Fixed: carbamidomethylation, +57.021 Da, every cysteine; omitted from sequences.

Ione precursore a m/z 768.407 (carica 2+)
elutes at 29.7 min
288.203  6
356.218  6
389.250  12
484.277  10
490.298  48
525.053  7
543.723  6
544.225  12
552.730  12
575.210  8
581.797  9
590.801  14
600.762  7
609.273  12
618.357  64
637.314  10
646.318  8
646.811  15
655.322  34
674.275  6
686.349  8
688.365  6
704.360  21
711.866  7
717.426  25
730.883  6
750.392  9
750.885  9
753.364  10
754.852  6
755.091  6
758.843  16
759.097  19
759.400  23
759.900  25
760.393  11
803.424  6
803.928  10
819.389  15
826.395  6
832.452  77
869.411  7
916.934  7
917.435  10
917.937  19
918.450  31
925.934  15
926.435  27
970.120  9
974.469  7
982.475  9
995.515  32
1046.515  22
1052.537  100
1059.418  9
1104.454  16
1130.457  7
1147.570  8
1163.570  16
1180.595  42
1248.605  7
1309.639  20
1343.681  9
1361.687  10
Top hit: LLEQGYDVQTTIR (prob. 99%)
Modifications: none
Monoisotopic mass: 1534.7991 Da
Backbone bonds with an ion: 12 of 12
Order not fixed by the main ion series: none
Labelled peaks: y9 1052.537, y7 832.452, y5 618.357, y4 490.298, y10 1180.595, y11^2 655.322, y8 995.515, b8 918.450, parent-NH3^2 759.900, y6 717.426, parent-H2O^2 759.400, b9 1046.515, b6 704.360, y11 1309.639, y10-NH3 1163.570, b7 819.389, y11-NH3^2 646.811, y10^2 590.801, y3 389.250, b4 484.277, b12 1361.687, b12-H2O 1343.681, y10-H2O^2 581.797, y11-H2O^2 646.318, b6-H2O 686.349, b10 1147.570, y12^2 711.866, b11 1248.605, y2 288.203, b3 356.218

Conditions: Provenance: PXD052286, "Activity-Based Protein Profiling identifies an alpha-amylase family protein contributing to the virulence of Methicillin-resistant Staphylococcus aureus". The sample under study is from Staphylococcus aureus. Sample details: strain: USA300 JE2; material: cells; medium: tryptic soy agar with 100 mM MgCl2; time: 24 h growth; extract: streptavidin enrichment of probe-labelled proteins. Digested with trypsin. Which instrument and fragmentation? LTQ Orbitrap and CID.